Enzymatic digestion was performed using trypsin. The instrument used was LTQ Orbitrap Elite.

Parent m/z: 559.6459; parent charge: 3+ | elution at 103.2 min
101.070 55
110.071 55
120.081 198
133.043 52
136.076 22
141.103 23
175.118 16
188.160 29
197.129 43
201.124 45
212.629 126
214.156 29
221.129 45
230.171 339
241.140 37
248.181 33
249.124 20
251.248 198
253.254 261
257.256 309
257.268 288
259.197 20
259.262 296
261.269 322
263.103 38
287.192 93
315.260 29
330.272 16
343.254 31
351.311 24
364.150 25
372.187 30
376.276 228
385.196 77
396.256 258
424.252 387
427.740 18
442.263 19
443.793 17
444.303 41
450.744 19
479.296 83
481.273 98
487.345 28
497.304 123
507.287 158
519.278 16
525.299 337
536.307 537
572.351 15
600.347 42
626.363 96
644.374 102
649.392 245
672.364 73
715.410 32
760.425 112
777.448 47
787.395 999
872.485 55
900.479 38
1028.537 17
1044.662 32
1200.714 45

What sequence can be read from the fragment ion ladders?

The precursor at m/z 559.6459 with charge 3+ has a neutral mass of 1675.916 Da.

y ions, from the C-terminus, starting at water plus a proton (19.018):
y1 376.276: +357.258 = K(+229.16)
y2 536.307: +160.031 = C(+57.02)
y3 649.392: +113.085 = L/I
y4 777.448: +128.056 = Q
Subtracting the last y ion from MH+: 899.48 = unidentified residues

The b series goes from the N-terminus, and its starting value is a proton (1.007):
b1 287.192: +286.185 = G with the terminal +229.16
b2 424.252: +137.060 = H
b3 525.299: +101.047 = T
b4 672.364: +147.065 = F
b5 787.395: +115.031 = D
b6 900.479: +113.084 = L/I
b7 1028.537: +128.058 = Q
End of the b ladder to MH+ - H2O: 630.38 = unidentified residues

Calculated mass 1675.912 Da; matched peptide [+229.1629]-GHTFDLQIC[+57.0215]K[+229.1629]. The steps do not tell L from I, so the letters chosen there are not shown by the ladders.

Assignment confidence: confident, 99%
Interpreted peaks: 376.28 = y1 | 536.31 = y2 | 649.39 = y3 | 777.45 = y4 | 287.19 = b1 | 424.25 = b2 | 212.63 = b2 2+ | 525.30 = b3 | 672.36 = b4 | 787.40 = b5 | 900.48 = b6 | 450.74 = b6 2+ | 1028.54 = b7 | 519.28 = y2-NH3 | 760.43 = y4-NH3 | 507.29 = b3-H2O | 385.20 = b5-H2O 2+ | 259.20 = a1 | 396.26 = a2 | 497.30 = a3 | 644.37 = a4 | 872.49 = a6 | 221.13 = internal TF-CO | 249.12 = internal TF | 263.10 = internal FD | 364.15 = internal TFD | 101.07 = Q immonium | 110.07 = H immonium | 120.08 = F immonium | 133.04 = C(cam) immonium | 230.17 = intact tag